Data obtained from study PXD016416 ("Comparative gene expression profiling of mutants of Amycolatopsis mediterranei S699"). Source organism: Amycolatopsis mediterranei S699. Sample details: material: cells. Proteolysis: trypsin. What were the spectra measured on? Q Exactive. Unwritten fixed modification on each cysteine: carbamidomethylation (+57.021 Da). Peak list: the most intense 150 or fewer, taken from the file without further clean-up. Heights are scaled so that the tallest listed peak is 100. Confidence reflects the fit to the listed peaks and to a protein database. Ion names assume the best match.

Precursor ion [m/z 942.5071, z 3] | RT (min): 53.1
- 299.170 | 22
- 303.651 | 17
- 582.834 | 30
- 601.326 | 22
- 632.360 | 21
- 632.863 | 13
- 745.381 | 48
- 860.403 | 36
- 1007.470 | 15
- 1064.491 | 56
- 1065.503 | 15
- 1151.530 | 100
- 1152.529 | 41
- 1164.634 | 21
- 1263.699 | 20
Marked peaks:
| m/z | ion |
|---|---|
| 601.326 | y5 |
| 745.381 | y7 |
| 860.403 | y8 |
| 1007.470 | y9 |
| 1064.491 | y10 |
| 1151.530 | y11 |
| 299.170 | b3 |
| 1164.634 | b12 |
| 582.834 | b12(2+) |
| 1263.699 | b13 |
| 632.360 | b13(2+) |
| 632.863 | b13(2+) iso1 |
| 1065.503 | y10 iso1 |
| 1152.529 | y11 iso1 |
Peptide call: AINAASGNRPLVVLANLSGFDGSPESLR
Chance of being right: 90%
Modifications: none
Elemental formula: C122H201N37O40
Error: +5.8 ppm
Precursor neutral mass: 2824.499 Da
Residues whose order the peaks leave open: A1-N3, A4-V12, L14-L17, G22-S23, P24-R28